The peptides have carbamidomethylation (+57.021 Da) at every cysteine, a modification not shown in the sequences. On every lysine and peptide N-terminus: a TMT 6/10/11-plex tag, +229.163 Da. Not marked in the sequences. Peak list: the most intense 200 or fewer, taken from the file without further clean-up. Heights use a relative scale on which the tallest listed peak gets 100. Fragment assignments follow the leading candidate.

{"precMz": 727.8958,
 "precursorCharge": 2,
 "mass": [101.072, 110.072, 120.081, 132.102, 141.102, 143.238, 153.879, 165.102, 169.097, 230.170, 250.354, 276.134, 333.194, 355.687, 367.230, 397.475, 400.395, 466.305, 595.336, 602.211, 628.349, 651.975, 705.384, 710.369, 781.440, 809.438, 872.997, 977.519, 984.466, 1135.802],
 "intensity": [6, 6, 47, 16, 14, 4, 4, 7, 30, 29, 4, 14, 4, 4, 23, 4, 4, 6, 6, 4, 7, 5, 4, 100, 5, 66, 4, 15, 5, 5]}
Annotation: 710.369 = b4, 809.438 = b5, 120.081 = immonium F, 169.097 = internal PA, 230.170 = whole tag, 367.230 = b1, 132.102 = y1, 977.519 = b7, 141.102 = internal PA-CO, 276.134 = internal FQ, 101.072 = immonium Q, 595.336 = b3, 110.072 = immonium H, 781.440 = a5
Match: HVEDVPAFQAL, 0.99
Modified residues: only the fixed ones
Elemental formula: C64[13C]4H104N15[15N]O19
Monoisotopic mass: 1453.7768 Da
Precursor mass error: +0.2 ppm
Matched intensity: 83%
Bonds covered: 6 of 10
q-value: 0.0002
Protein: Zinc-alpha-2-glycoprotein (AZGP1, P25311)
Residues: 40-50
Neutral mass: 1453.777 Da
Peptide ends: one end was not made by the enzyme
Residues whose order the peaks leave open: V2-E3, P6-A7, F8-A10

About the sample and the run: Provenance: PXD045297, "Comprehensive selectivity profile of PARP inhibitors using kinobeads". Material from Homo sapiens was analysed. Sample conditions: material: lysate mix of HEK293, K-562, HepG2 cells and placenta; method: kinobeads pull-down, TMT labelled. Peptides were produced with trypsin as the protease.